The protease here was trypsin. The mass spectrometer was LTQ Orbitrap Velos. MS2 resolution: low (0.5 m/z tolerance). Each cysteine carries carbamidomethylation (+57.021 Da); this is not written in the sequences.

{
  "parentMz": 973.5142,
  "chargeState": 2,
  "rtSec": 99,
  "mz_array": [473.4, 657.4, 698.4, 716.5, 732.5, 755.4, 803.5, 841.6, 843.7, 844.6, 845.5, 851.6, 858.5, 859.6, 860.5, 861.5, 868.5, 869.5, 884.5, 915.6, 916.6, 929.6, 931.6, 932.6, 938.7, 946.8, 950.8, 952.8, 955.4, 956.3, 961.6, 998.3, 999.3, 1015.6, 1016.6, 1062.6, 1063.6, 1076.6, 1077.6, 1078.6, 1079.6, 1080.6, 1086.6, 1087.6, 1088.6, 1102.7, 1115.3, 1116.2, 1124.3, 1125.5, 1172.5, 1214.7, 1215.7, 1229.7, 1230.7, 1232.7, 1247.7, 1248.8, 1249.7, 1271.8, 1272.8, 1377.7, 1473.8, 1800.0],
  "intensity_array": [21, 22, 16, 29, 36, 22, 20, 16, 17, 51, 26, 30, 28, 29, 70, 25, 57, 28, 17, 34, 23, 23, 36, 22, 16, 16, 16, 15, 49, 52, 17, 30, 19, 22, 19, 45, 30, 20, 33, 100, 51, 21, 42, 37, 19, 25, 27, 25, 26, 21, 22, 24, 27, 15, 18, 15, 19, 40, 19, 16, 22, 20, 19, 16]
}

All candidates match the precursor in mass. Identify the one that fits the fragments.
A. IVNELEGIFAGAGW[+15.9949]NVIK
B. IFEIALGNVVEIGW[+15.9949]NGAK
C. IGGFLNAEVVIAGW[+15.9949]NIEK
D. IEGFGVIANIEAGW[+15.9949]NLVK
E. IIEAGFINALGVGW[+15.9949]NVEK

Option A, IVNELEGIFAGAGW[+15.9949]NVIK.

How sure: very likely
Annotated peaks: 473.4 -> y4, 732.5 -> y6, 803.5 -> y7, 860.5 -> y8, 931.6 -> y9, 1078.6 -> y10, 1248.8 -> y12, 1377.7 -> y13, 698.4 -> b6, 755.4 -> b7, 868.5 -> b8, 1015.6 -> b9, 1086.6 -> b10, 1214.7 -> b12, 1271.8 -> b13, 1473.8 -> b14, 1800.0 -> b17, 657.4 -> y5-H2O, 1230.7 -> y12-H2O, 858.5 -> y16-H2O++, 851.6 -> b8-NH3, 861.5 -> y8 isotope, 869.5 -> b8 isotope, 932.6 -> y9 isotope, 1079.6 -> y10 isotope, 1249.7 -> y12 isotope